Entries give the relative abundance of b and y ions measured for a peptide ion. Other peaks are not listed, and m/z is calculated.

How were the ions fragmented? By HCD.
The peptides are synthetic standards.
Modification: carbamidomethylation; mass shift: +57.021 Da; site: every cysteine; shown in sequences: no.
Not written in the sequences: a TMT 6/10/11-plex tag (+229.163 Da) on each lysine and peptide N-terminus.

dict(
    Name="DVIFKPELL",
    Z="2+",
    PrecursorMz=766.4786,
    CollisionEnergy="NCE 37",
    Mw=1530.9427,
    mass_to_charge=[345.197,444.266,471.281,531.342,557.350,579.868,644.389,700.931,704.418,828.539,975.608,1061.676,1088.692,1187.760],
    rel_int=[59,53,12,90,44,8,100,36,38,19,27,9,14,10],
    annotation=["b1","b2","y4","b5^2+","b3","b6^2+","b7^2+","b8^2+","b4","y5","y6","b5","y7","y8"]
)

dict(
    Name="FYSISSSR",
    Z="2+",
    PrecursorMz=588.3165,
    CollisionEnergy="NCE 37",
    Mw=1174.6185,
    mass_to_charge=[175.119,262.151,349.183,377.239,436.215,540.302,549.299,627.334,636.331,740.418,799.394,827.450,914.482],
    rel_int=[75,12,10,55,16,36,16,100,31,45,60,40,17],
    annotation=["y1","y2","y3","b1","y4","b2","y5","b3","y6","b4","y7","b5","b6"]
)

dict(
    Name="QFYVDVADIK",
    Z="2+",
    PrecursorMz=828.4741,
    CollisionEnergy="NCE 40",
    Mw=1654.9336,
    mass_to_charge=[358.229,376.276,489.360,505.297,604.387,668.361,675.424,767.429,774.492,882.456,889.519,981.524,988.588,1167.588],
    rel_int=[100,55,93,52,17,43,18,15,17,66,12,7,9,18],
    annotation=["b1","y1","y2","b2","y3","b3","y4","b4","y5","b5","y6","b6","y7","b8"]
)

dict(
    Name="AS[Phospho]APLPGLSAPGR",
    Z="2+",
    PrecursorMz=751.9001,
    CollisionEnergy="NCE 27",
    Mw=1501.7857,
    mass_to_charge=[175.119,301.207,329.193,400.230,468.206,487.262,539.243,657.368,749.380,754.421,964.557,1016.538,1035.595,1174.607,1202.593],
    rel_int=[12,45,61,17,88,20,66,56,80,93,100,8,86,10,5],
    annotation=["y1","b1","y3","y4","b2","y5","b3","y7","b5","y8","y10","b8","y11","b10","y12"]
)

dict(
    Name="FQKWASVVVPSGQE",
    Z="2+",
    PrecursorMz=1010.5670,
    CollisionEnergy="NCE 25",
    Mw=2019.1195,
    mass_to_charge=[517.225,616.294,653.390,702.924,715.362,752.458,800.984,844.500,873.011,937.040,1119.672,1206.703,1305.772,1404.840,1503.909],
    rel_int=[78,15,9,32,2,100,3,8,4,16,2,2,4,8,23],
    annotation=["y5","y6","b7^2+","b8^2+","y7","b9^2+","b10^2+","b11^2+","b12^2+","b13^2+","b5","b6","b7","b8","b9"]
)

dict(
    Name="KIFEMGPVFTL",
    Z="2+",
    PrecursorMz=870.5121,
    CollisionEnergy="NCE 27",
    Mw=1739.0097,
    mass_to_charge=[233.150,380.218,554.335,576.339,582.846,587.428,631.373,633.361,680.907,754.441,764.401,804.965,976.623,1107.664,1164.685,1360.806],
    rel_int=[6,4,6,5,13,2,11,2,93,100,4,84,7,9,7,7],
    annotation=["y2","y3","b5^2+","y5","b6^2+","b1","b7^2+","y6","b8^2+","b9^2+","y7","b10^2+","b4","b5","b6","b8"]
)

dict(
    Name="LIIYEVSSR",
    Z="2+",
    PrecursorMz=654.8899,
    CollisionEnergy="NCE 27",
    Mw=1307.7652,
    mass_to_charge=[175.119,262.151,343.254,349.183,448.251,456.338,569.422,577.294,740.357,853.441,861.528,966.525],
    rel_int=[43,6,100,7,89,58,36,10,20,28,44,33],
    annotation=["y1","y2","b1","y3","y4","b2","b3","y5","y6","y7","b5","y8"]
)

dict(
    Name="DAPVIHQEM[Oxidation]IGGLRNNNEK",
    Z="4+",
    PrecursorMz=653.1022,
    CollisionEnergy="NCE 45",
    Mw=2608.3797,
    mass_to_charge=[253.163,310.184,345.197,367.206,376.276,416.234,431.753,495.782,505.318,513.287,558.820,560.303,587.331,588.321,612.355,615.841,619.361,633.821,672.383,725.440,733.404,847.447,862.498],
    rel_int=[3,2,55,5,27,99,8,6,7,50,1,5,3,2,100,10,5,1,6,39,4,5,2],
    annotation=["y2^2+","y3^2+","b1","y4^2+","y1","b2","b6^2+","b7^2+","y2","b3","y7^2+","b8^2+","y8^2+","b14^3+","b4","y9^2+","y3","b9^2+","y10^2+","b5","y4","y5","b6"]
)